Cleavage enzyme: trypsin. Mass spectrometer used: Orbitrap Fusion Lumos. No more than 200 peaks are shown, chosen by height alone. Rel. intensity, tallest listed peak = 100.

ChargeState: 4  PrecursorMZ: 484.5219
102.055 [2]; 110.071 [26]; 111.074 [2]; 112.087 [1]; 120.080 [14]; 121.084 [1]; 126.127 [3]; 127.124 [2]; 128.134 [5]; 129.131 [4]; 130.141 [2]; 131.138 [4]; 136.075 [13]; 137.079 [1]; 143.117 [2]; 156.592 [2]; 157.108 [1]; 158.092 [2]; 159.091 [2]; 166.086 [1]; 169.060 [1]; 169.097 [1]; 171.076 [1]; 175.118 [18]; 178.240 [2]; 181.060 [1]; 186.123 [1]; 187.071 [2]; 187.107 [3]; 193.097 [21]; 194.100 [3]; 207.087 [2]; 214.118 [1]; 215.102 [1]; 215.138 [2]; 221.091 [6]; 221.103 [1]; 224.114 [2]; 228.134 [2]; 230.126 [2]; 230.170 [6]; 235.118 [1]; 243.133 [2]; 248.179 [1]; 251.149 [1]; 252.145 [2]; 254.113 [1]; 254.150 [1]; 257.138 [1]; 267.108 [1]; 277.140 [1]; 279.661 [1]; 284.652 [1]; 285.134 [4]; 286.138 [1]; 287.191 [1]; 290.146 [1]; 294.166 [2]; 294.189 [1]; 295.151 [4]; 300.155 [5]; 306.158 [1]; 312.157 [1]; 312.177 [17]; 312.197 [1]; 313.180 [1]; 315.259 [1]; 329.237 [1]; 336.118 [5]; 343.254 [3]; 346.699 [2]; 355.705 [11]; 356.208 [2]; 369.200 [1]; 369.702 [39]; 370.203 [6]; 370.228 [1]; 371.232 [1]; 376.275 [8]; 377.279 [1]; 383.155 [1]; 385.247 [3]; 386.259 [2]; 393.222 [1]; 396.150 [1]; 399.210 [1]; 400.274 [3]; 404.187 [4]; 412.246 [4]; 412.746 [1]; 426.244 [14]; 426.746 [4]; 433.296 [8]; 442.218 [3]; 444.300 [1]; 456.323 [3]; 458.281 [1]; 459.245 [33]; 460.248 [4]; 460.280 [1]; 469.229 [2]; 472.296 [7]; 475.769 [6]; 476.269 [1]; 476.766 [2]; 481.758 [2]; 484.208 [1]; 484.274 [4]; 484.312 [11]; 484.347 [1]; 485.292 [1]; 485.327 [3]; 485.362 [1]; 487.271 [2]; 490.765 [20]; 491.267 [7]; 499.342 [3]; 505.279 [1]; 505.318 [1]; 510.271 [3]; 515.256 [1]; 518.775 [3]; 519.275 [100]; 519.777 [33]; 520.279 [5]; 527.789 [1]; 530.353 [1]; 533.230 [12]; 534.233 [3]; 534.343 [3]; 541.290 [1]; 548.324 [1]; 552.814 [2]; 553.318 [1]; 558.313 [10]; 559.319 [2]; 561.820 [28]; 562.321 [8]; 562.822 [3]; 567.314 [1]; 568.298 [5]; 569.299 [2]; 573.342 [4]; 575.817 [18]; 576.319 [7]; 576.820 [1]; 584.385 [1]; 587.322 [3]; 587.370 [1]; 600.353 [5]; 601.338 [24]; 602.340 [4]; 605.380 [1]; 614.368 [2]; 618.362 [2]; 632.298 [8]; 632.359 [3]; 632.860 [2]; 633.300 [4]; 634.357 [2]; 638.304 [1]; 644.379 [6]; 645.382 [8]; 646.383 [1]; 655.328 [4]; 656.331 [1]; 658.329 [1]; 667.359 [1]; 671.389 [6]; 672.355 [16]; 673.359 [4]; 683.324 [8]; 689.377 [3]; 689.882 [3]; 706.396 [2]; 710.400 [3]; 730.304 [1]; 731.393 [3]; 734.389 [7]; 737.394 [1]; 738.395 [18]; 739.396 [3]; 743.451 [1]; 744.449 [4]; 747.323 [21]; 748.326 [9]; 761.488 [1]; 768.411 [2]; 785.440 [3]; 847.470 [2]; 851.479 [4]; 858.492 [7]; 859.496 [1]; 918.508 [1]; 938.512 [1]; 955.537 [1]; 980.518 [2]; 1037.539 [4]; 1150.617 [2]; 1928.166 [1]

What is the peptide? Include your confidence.
[TMT6plex]-LEEHLEGIINVFHR
Match confidence: 0.99

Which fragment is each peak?
102.055: imm E; 110.071: imm H; 111.074: imm H 13C; 112.087: imm R-NH3; 120.080: imm F; 121.084: imm F 13C; 126.127: tag reporter; 127.124: tag reporter; 128.134: tag reporter; 129.131: tag reporter; 130.141: tag reporter; 131.138: tag reporter; 156.592: y2^2; 157.108: y1-H2O; 158.092: y1-NH3; 169.060: internal EG-H2O; 175.118: y1; 186.123: internal NV-CO; 187.071: internal EG; 214.118: internal NV; 215.138: internal LE-CO; 228.134: internal IN; 230.126: y3^2; 230.170: cleaved tag; 243.133: internal LE; 251.149: internal HL; 257.138: internal FH-CO; 267.108: internal EH; 279.661: y4^2; 285.134: internal FH; 286.138: internal FH 13C; 294.166: y2-H2O; 295.151: y2-NH3; 300.155: internal LEG; 312.177: y2; 313.180: y2 13C; 315.259: a1; 343.254: b1; 369.702: b4^2; 370.203: b4^2 13C; 393.222: y6^2; 396.150: internal EEH; 426.244: b5^2; 426.746: b5^2 13C; 442.218: y3-NH3; 444.300: a2; 459.245: y3; 460.248: y3 13C; 472.296: b2; 481.758: b6-H2O^2; 490.765: b6^2; 491.267: b6^2 13C; 510.271: b7-H2O^2; 519.275: b7^2; 519.777: b7^2 13C; 520.279: b7^2 13C2; 541.290: y4-NH3; 558.313: y4; 559.319: y4 13C; 573.342: a3; 575.817: b8^2; 576.319: b8^2 13C; 576.820: b8^2 13C2; 601.338: b3; 602.340: b3 13C; 632.359: b9^2; 632.860: b9^2 13C; 655.328: y5-NH3; 656.331: y5-NH3 13C; 672.355: y5; 673.359: y5 13C; 689.377: b10^2; 689.882: b10^2 13C; 710.400: a4; 738.395: b4; 739.396: b4 13C; 768.411: y6-NH3; 785.440: y6; 851.479: b5; 938.512: y8-NH3; 955.537: y8; 980.518: b6; 1037.539: b7; 1150.617: b8

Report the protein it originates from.
EF-hand domain-containing protein (S100A12, A0ABI7X1Z7), residues 13 to 26.

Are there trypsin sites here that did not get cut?
No site was missed.

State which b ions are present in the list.
b1, b2, b3, b4, b5, b6, b7, b8, b9 and b10.